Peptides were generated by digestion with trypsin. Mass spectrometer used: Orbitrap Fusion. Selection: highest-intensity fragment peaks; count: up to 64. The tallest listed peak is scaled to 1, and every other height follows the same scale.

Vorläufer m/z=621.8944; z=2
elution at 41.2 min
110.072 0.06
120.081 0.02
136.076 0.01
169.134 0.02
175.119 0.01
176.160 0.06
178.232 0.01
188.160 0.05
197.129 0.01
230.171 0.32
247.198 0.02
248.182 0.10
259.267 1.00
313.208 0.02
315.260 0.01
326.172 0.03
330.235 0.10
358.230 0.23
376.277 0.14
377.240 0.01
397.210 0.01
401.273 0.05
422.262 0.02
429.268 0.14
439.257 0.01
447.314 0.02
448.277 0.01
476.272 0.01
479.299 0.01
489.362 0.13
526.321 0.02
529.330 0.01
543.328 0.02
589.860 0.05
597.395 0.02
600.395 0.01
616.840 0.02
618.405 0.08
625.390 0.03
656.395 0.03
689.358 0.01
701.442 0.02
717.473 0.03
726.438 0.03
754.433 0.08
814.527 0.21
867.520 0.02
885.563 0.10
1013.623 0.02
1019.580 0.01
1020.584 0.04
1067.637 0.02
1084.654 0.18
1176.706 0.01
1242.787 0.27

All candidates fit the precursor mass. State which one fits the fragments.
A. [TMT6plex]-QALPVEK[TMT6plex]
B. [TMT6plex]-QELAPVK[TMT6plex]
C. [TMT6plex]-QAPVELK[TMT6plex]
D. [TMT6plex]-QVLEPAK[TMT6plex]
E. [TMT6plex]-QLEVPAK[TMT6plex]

C; [TMT6plex]-QAPVELK[TMT6plex]. The counts of b and y ions that match are 7 for A, 4 for B, 12 for C, 5 for D and 5 for E.

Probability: 0.99
Identified fragments: 230.171 -> tag ion | 326.172 -> internal PVE | 330.235 -> a(1) | 358.230 -> b(1) | 376.277 -> y(1) | 397.210 -> internal APVE | 401.273 -> a(2) | 429.268 -> b(2) | 439.257 -> internal PVEL | 489.362 -> y(2) | 526.321 -> b(3) | 597.395 -> a(4) | 600.395 -> y(3)-18 | 618.405 -> y(3) | 625.390 -> b(4) | 717.473 -> y(4) | 726.438 -> a(5) | 754.433 -> b(5) | 814.527 -> y(5) | 867.520 -> b(6) | 885.563 -> y(6) | 1242.787 -> parent